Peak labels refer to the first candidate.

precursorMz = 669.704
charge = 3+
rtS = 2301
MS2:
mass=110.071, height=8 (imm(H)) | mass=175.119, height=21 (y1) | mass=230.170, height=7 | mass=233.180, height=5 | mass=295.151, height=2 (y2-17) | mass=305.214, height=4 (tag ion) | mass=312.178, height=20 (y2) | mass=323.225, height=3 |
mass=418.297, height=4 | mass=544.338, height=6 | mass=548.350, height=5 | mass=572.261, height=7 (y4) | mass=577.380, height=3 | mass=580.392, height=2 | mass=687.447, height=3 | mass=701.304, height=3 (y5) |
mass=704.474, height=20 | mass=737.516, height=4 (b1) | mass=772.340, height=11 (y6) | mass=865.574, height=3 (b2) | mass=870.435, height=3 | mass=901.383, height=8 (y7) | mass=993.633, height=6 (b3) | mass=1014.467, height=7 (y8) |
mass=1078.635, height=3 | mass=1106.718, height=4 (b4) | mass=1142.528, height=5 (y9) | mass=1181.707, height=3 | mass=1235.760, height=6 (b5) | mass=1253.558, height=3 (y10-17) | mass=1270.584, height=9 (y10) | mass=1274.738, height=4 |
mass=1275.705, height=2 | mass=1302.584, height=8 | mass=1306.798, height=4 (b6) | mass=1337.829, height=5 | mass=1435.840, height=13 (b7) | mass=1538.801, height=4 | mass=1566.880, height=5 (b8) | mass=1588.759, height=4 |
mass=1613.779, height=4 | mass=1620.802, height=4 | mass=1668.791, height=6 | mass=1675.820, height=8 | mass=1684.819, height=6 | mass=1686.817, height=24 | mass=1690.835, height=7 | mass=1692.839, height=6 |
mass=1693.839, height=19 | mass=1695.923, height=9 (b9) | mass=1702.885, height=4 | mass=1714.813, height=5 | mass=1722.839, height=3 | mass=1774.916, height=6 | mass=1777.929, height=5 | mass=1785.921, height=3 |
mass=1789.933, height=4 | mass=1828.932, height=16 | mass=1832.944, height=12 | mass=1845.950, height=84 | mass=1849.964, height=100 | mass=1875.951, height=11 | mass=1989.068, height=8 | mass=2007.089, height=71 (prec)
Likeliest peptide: [TMTpro]-K[TMTpro]QQLEAEMEHR (99%)
Explained intensity: 35%
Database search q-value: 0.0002
Source protein: Calmodulin-regulated spectrin-associated protein 2 (Camsap2, D4AEC2)
Protein positions: 1178-1188
Protein's organism: Rattus norvegicus
Neutral mass: 2006.090 Da
Probably mixed in: [TMTpro]-LYC[Carbamidomethyl]ESETDPK[TMTpro]R (3+, m/z 669.35): y3 at 704.474; b4 at 870.435; b8 at 1302.584; y10 at 1588.759

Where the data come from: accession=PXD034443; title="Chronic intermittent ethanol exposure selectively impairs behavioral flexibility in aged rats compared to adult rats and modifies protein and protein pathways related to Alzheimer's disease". The specimen is from Rattus norvegicus. Conditions of this sample: material: hippocampus; time: aged (70 weeks old at start); tmt mix: ethanol gavage and water gavage rats; fraction: 24. Digested with trypsin. Which instrument? Q Exactive HF.